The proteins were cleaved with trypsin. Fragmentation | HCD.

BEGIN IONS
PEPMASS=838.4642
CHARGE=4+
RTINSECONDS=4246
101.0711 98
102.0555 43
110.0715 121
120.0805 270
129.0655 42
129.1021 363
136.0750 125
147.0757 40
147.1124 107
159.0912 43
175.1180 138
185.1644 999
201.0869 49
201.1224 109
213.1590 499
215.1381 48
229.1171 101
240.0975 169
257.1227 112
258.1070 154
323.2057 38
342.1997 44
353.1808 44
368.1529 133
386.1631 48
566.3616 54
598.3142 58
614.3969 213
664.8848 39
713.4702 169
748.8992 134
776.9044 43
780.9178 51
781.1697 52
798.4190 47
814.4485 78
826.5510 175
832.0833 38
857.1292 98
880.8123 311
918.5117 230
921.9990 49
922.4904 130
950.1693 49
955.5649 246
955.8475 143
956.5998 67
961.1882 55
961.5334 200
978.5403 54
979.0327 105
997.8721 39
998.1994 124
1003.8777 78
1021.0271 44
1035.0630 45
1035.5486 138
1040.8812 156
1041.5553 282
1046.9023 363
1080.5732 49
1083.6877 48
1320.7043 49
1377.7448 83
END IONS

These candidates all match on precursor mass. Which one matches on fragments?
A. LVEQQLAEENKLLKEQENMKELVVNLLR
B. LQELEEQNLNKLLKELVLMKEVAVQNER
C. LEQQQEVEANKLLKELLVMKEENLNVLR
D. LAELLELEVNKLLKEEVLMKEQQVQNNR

Choice A, LVEQQLAEENKLLKEQENMKELVVNLLR. Totals of matched b and y ions: 18 for A, 2 for B, 2 for C and 2 for D.

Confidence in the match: 99%
Identified fragments:
ion	m/z
immonium Q	101.0711
immonium E	102.0555
y1+	175.1180
a2+	185.1644
int AE	201.0869
int VE-CO	201.1224
b2+	213.1590
int VE	229.1171
int EQ-H2O	240.0975
int QQ	257.1227
int EQ	258.1070
b3+	342.1997
int EQQ-H2O	368.1529
int EQQ	386.1631
b5+	598.3142
y5+	614.3969
y11++	664.8848
y6+	713.4702
y7+	826.5510
y21+++	857.1292
y22+++	880.8123
y23+++	918.5117
y15++	921.9990
y24+++	961.1882
y16++	978.5403
y25+++	1003.8777
y26+++	1046.9023
y9+	1083.6877
y22++	1320.7043
b12-H2O+	1377.7448